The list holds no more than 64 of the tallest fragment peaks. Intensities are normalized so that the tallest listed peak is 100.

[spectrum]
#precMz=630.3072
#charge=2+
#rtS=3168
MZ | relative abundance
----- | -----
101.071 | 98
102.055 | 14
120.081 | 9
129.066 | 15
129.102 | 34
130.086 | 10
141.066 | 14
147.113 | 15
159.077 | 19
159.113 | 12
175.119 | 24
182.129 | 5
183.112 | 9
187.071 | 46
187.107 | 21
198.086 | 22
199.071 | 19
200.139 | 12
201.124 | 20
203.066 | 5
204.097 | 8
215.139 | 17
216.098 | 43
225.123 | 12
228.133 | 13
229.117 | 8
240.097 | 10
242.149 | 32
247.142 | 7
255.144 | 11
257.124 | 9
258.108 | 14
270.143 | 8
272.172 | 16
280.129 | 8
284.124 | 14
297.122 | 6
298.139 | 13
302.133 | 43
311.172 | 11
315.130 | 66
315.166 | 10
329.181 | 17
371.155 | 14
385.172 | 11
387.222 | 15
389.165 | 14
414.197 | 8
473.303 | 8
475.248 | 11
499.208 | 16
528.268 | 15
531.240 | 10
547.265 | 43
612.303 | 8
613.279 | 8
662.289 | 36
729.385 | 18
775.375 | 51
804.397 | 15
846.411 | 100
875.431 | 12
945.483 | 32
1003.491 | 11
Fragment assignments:
y7 846.411
Imm-Q 101.071
b3 315.130
y6 775.375
b2 187.071
y4 547.265
y5 662.289
y8 945.483
y1 175.119
a2 159.077
y2 272.172
y9-H2O(2+) 528.268
Imm-E 102.055
y2-NH3 255.144
b4 414.197
b3-H2O 297.122
Suggested sequence: GEQVALDC[+71.0371]TPR
Probability correct: 0.75

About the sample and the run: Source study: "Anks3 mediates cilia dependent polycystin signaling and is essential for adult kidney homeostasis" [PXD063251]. In terms of species, the sample is from Mus musculus. The study asks how Anks3 mediates cilia-dependent polycystin signaling in the kidney. Anks3 was immunoprecipitated from primary kidney cell cultures of an inducible Pkd1 conditional mouse line, with (Pkd1 knockout) or without (wild type) in vitro doxycycline induction, three mice each. The Anks3 interactors and phosphorylation changes were compared by label-free proteomics. Experimental condition: strain: Pkd1 flox/flox; Pax8rtTA; TetOCre; material: primary kidney cell culture; extract: anti-Anks3 immunoprecipitate, 75 kDa gel band. Proteins were subjected to digestion with trypsin. Tandem mass spectra were obtained on Q Exactive Plus.